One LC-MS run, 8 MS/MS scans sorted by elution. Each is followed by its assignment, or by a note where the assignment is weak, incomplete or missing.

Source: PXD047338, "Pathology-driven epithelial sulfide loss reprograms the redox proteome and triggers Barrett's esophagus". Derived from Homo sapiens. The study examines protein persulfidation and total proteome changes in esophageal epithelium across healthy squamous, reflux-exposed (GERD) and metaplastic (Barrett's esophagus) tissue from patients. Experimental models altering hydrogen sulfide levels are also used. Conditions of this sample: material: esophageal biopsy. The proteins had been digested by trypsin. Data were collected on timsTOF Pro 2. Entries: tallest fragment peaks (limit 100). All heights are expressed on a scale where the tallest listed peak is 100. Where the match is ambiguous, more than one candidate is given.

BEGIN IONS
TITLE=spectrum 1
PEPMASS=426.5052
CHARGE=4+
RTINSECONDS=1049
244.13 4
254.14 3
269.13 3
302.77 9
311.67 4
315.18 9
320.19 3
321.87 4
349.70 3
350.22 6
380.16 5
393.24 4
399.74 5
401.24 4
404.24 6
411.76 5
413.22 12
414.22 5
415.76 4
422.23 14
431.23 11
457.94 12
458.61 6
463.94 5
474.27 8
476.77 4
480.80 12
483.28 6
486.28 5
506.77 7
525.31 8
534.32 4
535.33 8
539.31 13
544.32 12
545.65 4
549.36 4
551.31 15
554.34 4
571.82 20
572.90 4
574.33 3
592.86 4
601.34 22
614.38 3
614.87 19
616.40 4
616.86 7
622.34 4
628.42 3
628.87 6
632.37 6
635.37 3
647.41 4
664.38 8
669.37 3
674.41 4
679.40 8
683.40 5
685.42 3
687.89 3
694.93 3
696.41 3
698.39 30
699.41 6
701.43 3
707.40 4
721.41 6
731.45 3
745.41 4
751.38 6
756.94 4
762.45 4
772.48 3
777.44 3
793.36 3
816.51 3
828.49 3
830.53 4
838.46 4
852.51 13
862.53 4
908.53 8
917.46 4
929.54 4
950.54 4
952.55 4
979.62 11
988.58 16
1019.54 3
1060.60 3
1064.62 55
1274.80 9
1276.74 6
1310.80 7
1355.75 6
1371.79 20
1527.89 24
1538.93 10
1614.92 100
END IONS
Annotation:
311.67 b6-NH3++
315.18 b3
320.19 b6++
349.70 y6++
413.22 y3-H2O
431.23 y3
483.28 b5
535.33 internal-PARPL
544.32 y4
571.82 b11-NH3++
601.34 y5
622.34 b6-NH3
698.39 y6
950.54 y8-NH3
988.58 b9-NH3
1064.62 y9
1371.79 y12-NH3
1527.89 y13-NH3
1614.92 y14-NH3
Candidate: ASRPARPLRPGLQQR
Confidence: 99%

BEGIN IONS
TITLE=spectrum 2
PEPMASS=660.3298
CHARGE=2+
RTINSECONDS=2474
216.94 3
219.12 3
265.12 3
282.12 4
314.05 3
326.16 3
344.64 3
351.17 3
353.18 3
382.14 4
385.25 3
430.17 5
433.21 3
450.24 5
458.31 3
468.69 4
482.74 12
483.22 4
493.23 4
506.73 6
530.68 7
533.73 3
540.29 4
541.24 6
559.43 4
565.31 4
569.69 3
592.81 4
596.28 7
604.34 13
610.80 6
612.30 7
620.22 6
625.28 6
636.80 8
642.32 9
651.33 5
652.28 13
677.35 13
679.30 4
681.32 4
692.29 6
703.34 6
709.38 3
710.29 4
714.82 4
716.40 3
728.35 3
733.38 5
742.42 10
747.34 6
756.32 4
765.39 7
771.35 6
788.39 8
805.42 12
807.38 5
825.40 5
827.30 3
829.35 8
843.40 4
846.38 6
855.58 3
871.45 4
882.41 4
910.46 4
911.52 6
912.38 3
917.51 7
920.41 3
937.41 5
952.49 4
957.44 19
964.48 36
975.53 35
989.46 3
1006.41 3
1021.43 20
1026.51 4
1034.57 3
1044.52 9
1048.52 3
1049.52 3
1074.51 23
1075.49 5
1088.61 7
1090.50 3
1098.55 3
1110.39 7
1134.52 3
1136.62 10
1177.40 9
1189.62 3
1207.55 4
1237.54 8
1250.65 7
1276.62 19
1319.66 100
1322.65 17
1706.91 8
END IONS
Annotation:
351.17 y3
433.21 y4-NH3
450.24 y4
625.28 b7-H2O
651.33 parent-H2O++
677.35 y6
771.35 b8
788.39 y7-NH3
805.42 y7
911.52 y9-CH4SO
952.49 b10-NH3
975.53 y9
1026.51 b11
1319.66 parent
Candidate: AGSEGLQQVVGM[+15.9949]K
Confidence: 90%

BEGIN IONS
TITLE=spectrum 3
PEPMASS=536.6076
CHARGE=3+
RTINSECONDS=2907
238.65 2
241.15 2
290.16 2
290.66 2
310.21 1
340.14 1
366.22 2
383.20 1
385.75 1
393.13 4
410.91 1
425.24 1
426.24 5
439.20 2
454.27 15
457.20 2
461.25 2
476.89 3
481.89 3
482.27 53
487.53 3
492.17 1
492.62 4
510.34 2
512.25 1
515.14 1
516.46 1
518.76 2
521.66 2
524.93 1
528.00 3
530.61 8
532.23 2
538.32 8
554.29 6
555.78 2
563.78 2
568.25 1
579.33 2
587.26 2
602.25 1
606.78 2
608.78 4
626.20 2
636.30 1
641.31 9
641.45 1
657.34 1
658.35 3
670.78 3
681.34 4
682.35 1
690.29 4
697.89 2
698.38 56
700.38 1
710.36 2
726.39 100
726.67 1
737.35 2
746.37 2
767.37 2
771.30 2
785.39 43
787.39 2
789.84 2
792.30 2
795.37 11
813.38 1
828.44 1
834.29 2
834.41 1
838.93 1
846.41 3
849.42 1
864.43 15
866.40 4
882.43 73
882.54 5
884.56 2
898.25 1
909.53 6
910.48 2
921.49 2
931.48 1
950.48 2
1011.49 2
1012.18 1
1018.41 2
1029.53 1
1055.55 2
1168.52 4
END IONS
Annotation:
290.16 b5++
383.20 b3
426.24 y4
454.27 a4
457.20 internal-PSGSAG
482.27 b4
518.76 b10-H2O++
530.61 parent-H2O+++
554.29 b11-H2O++
563.78 y12++
579.33 b5
681.34 y8-NH3
726.39 b6
767.37 y9-H2O
785.39 y9
864.43 y10-H2O
882.43 y10
910.48 b8
950.48 b9-NH3
1011.49 y11-H2O
1029.53 y11
Candidate: REPVPFPSGSAGPGPR
Confidence: 90%

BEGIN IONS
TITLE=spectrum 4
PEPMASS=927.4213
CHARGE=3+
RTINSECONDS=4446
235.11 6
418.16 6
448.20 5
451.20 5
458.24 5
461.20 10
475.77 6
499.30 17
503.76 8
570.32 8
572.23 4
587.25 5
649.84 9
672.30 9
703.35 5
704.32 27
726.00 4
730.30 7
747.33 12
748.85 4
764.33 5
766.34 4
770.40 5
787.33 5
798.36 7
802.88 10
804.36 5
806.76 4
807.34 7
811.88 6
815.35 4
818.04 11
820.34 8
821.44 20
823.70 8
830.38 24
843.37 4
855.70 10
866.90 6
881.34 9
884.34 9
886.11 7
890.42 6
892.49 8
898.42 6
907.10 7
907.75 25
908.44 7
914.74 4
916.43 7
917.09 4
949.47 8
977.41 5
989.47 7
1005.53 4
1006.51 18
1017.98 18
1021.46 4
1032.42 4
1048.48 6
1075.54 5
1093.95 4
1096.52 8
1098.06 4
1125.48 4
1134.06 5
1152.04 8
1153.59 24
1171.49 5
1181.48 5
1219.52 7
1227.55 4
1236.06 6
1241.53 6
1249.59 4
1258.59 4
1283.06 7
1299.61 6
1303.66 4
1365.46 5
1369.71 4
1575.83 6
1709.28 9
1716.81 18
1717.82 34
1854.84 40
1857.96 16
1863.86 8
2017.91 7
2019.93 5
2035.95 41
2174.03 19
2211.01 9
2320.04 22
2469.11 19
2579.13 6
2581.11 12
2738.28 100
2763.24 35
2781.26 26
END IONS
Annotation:
461.20 b4
499.30 y5
503.76 y12++
572.23 b5-H2O
821.44 y9
892.49 y10
989.47 y22++
1006.51 y12
1017.98 y23++
1152.04 y25-NH3++
1153.59 y13
1716.81 y20
1717.82 y20 iso1
1863.86 y21
2017.91 y23-NH3
2174.03 y24-NH3
2579.13 y27-NH3
Candidate: AIEM[+15.9949]ERGNFGGSFAGSFGGAGGHAPGVAR
Confidence: 90%

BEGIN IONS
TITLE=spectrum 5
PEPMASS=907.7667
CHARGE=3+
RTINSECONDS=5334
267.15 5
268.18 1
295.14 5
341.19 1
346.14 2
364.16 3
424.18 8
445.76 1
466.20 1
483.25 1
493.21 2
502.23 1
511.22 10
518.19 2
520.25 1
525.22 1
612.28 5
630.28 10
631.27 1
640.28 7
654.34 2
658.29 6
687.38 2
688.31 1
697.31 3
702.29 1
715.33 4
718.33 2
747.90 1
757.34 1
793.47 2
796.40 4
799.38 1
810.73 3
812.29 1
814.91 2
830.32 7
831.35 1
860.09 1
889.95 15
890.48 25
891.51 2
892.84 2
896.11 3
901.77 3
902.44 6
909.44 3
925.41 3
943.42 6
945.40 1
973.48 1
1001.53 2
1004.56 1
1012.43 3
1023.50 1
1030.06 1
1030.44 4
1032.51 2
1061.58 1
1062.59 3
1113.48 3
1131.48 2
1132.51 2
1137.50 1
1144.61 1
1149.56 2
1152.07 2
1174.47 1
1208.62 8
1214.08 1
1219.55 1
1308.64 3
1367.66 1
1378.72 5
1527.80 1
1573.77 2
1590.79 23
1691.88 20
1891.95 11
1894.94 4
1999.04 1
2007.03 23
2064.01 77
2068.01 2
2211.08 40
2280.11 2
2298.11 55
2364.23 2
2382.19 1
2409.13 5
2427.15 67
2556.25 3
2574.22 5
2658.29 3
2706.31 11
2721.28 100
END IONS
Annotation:
267.15 y2-NH3
424.18 b3
658.29 b5
901.77 parent-H2O+++
1023.50 y18-H2O++
1032.51 y18++
1137.50 b20-NH3++
1149.56 y20++
1219.55 b21++
2064.01 y18
2280.11 y20-H2O
2298.11 y20
2556.25 y22-H2O
2574.22 y22
2721.28 parent
Candidate: M[+15.9949]YIHPDSPATGEQWM[+15.9949]SKVVTFHK
Confidence: 60%
Lower-ranked matches: something else (40%)

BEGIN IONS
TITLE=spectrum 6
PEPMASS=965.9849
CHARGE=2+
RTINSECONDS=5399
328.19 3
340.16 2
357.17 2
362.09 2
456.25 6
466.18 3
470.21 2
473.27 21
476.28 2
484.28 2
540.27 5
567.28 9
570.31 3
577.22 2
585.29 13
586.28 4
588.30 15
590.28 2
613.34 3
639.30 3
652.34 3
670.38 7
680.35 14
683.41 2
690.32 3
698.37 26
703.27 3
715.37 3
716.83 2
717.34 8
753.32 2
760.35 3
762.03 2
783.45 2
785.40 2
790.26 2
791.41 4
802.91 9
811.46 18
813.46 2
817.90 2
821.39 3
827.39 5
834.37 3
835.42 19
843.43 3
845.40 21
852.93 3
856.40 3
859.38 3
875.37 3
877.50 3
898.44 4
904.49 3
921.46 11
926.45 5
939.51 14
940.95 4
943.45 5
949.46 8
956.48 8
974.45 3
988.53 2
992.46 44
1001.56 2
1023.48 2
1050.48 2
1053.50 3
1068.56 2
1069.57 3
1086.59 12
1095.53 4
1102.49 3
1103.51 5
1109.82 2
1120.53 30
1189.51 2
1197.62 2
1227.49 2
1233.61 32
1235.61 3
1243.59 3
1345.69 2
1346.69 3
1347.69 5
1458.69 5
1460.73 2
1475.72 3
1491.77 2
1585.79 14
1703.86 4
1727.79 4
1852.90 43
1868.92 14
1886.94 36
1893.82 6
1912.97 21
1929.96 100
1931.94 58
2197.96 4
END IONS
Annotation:
328.19 b3
456.25 b4
473.27 y4
567.28 b5-H2O
585.29 b5
588.30 y5
670.38 a6
680.35 b6-H2O
698.37 b6
717.34 y6
811.46 b7
827.39 y7-H2O
843.43 y14-NH3++
845.40 y7
939.51 b8
974.45 y8-H2O
992.46 y8
1068.56 b9-H2O
1069.57 b9-NH3
1086.59 b9
1103.51 y9-NH3
1120.53 y9
1197.62 b10-NH3
1233.61 y10
1346.69 y11
1347.69 y11 iso1
1458.69 b12
1475.72 y12
1585.79 y13-H2O
Candidate: EVVQEILQFQEDPQTK
Confidence: 99%

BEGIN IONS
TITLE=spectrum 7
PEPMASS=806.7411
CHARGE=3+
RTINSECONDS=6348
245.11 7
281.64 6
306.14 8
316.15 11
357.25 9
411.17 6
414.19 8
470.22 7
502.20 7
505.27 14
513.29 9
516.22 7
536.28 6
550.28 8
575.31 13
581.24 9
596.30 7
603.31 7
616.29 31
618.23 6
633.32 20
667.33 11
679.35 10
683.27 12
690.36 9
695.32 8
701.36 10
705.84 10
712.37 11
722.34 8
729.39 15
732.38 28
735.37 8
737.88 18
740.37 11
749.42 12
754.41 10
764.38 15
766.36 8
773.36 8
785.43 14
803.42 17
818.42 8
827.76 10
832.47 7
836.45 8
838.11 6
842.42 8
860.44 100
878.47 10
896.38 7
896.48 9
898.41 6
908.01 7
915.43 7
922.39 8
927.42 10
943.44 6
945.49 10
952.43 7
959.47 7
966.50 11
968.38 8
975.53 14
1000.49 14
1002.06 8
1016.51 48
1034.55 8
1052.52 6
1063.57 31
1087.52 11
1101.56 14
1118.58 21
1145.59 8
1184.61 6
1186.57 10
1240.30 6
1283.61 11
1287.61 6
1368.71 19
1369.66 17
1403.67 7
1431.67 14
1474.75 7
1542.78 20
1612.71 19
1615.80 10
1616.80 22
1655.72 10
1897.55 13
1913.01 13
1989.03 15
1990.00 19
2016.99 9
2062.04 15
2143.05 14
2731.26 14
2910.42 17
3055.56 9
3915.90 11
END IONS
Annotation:
245.11 y2-NH3
316.15 b3
470.22 b5-H2O
505.27 y5
616.29 b6
633.32 y6
729.39 b7
732.38 y7
803.42 y8
842.42 y9-H2O
860.44 y9
927.42 b9-H2O
1016.51 b10
1101.56 y22++
1283.61 b13-H2O
1615.80 b16
1913.01 y19-H2O
Candidate: DTVATQLSEAVDATRGAVQSGVDK
Confidence: 90%

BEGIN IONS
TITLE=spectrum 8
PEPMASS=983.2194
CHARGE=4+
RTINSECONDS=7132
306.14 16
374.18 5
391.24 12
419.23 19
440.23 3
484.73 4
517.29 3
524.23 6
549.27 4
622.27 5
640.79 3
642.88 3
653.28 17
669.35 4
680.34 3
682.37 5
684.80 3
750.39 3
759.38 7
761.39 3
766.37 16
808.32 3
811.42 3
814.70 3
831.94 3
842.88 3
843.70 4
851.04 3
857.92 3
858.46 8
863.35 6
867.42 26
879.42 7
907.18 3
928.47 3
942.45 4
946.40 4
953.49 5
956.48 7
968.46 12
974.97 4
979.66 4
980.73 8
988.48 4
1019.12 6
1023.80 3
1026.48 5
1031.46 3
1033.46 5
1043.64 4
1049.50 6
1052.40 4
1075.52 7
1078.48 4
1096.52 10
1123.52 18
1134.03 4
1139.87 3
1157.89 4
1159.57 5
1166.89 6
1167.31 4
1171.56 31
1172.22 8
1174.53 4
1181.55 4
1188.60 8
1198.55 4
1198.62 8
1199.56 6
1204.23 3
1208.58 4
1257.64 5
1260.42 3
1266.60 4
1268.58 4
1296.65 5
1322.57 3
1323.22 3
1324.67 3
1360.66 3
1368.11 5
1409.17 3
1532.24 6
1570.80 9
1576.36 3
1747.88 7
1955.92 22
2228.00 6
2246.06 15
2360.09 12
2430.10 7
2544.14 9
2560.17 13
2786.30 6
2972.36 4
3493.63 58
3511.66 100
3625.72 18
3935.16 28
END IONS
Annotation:
306.14 b3
419.23 b4
653.28 y5
759.38 b7
766.37 y6
858.46 b8
867.42 y7
968.46 y8
1026.48 y17++
1096.52 y9
1123.52 y19++
1171.56 y20-H2O++
1257.64 b12
1409.17 b26-NH3++
1532.24 b28++
1570.80 b15
2228.00 y19-H2O
2246.06 y19
2360.09 y20
2560.17 y22
3493.63 y31-H2O
3511.66 y31
Candidate: AAYIPGWVVNGEIEANPPRPEIDEDTQTTLEDFSR
Confidence: 90%